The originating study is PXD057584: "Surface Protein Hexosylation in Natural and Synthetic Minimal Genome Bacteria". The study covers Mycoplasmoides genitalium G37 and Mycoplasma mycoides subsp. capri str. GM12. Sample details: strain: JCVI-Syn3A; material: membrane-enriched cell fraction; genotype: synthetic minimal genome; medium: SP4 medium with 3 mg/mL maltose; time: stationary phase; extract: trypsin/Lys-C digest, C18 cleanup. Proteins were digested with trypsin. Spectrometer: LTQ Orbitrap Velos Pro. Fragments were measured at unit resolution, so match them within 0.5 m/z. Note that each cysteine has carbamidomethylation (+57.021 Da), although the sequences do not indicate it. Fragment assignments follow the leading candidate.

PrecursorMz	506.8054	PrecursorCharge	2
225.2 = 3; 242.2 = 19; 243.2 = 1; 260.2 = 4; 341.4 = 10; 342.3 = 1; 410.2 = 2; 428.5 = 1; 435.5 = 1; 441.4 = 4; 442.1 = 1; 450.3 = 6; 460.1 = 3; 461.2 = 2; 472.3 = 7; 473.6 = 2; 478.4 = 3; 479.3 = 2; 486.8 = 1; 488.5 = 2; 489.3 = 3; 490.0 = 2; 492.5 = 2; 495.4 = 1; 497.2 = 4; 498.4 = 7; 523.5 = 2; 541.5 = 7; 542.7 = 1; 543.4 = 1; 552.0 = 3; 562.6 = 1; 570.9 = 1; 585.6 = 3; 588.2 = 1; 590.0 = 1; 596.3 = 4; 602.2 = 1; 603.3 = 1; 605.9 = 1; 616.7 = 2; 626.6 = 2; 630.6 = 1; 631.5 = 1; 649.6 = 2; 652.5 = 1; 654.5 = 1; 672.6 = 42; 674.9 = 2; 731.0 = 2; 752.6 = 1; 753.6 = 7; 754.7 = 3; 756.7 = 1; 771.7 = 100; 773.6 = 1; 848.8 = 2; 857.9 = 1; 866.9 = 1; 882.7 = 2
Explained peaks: y2+ +IK 260.2 | y4+ +PD 472.3 | y5+ +L 585.6 | y6+ +S 672.6 | y7+ +V 771.7 | b2+ +IQ 242.2 | b3+ +V 341.4 | b5+ +SL 541.5 | b2-NH3+ 225.2
Best match: IQVSLPDIK
Chance of being right: 99%
PTMs: none
Intensity explained: 65%
Bonds covered: 5 of 8
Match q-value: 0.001
Source protein: ATP-dependent zinc metalloprotease FtsH (ftsH, A0AAE2EIY8)
Neutral mass: 1011.596 Da
Termini: one end was not made by the enzyme
Stretches of unproven order: I1-Q2, P6-D7, I8-K9